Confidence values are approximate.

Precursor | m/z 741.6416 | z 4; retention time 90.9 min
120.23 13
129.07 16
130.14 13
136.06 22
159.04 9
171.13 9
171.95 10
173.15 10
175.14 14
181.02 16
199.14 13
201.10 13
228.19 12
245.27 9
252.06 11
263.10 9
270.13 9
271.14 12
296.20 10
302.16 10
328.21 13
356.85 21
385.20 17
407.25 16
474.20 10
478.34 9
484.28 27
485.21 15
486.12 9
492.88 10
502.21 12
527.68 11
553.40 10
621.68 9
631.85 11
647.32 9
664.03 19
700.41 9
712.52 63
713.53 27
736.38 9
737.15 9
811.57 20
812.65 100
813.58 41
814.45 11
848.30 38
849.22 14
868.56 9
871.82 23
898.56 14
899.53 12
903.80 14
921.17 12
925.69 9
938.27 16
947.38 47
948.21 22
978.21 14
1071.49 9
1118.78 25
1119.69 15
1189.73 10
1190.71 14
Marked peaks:
120.23 → immonium F
136.06 → immonium Y
175.14 → y1
270.13 → y2-H2O
302.16 → b3
356.85 → y6++
385.20 → b4-H2O
484.28 → b5-H2O or y4-H2O
502.21 → b5 or y4
647.32 → b6-H2O
712.52 → y6
713.53 → y6 isotope
811.57 → y7
812.65 → y15++
848.30 → y16++
898.56 → y17++
947.38 → y18++
1071.49 → b10
1118.78 → y10
1119.69 → y10 isotope
1189.73 → y11
Peptide candidates:
* GPM[Oxidation]TVYSGFDPTAPSLHAGHLVPLLTLR | 90%
Modified residues: oxidation on M3 | Calculated monoisotopic mass: 2962.5375 Da | Precursor mass error: -0.1 ppm | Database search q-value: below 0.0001 | Protein match: Tyrosine--tRNA ligase (tyrS, A0QYR4) | Location: 38-65 | Species: Mycolicibacterium smegmatis

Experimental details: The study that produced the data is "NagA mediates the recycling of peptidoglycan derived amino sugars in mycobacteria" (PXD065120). Sample from Mycolicibacterium smegmatis. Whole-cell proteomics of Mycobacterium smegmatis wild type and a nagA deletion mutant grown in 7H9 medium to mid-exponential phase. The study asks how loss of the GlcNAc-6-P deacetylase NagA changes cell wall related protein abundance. Conditions of this sample: material: whole cells; medium: Middlebrook 7H9; time: mid-exponential phase (OD600 0.8); genotype: nagA deletion mutant. The protein sample was treated with trypsin for digestion. The peptides were measured on Orbitrap Fusion. Fragment tolerance: 0.5 m/z.